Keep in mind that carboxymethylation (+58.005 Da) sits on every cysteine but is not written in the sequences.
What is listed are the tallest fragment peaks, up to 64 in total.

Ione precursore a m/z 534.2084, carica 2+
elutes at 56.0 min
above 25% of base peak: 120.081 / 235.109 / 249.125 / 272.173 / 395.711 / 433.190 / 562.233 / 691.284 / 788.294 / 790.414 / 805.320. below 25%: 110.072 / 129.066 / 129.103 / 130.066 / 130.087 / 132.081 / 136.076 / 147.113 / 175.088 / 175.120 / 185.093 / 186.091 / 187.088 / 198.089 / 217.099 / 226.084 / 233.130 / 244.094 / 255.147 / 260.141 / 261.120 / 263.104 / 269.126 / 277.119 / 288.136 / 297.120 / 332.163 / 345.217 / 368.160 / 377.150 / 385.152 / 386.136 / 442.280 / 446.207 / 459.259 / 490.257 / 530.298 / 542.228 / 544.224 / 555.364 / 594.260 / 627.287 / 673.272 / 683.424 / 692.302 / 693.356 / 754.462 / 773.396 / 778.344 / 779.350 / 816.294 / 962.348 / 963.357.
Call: DFNEECPR - 0.99
Modified residues: only the fixed ones; Formula: C43H62N12O18S; Theoretical neutral mass: 1066.4026 Da; Cleavages seen: 6 of 7; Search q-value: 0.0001; Protein match: Scaffold protein ILK (ILK, Q13418); Protein positions: 234-241; Protein's organism: Homo sapiens
Labelled peaks: 175.120 y1, 272.173 y2, 433.190 y3, 562.233 y4, 691.284 y5, 805.320 y6, 263.104 b2, 377.150 b3, 255.147 y2-17, 544.224 y4-18, 673.272 y5-18, 788.294 y6-17, 235.109 a2, 226.084 internal NE-18, 244.094 internal NE, 120.081 imm(F)

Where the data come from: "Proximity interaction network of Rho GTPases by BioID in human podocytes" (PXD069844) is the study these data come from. The biological source of the sample is Homo sapiens. BioID proximity labelling in immortalized human podocytes with BirA-tagged RhoA, Rac1 and Cdc42 baits. Baits cover wild-type, nucleotide-free and constitutively active forms to map interactors of each nucleotide state. Sample details: material: immortalized podocytes, streptavidin pulldown; treatment: BioID bait Rac1; genotype: nucleotide-free mutant. Digestion protease: trypsin. Acquisition was done on Orbitrap Fusion.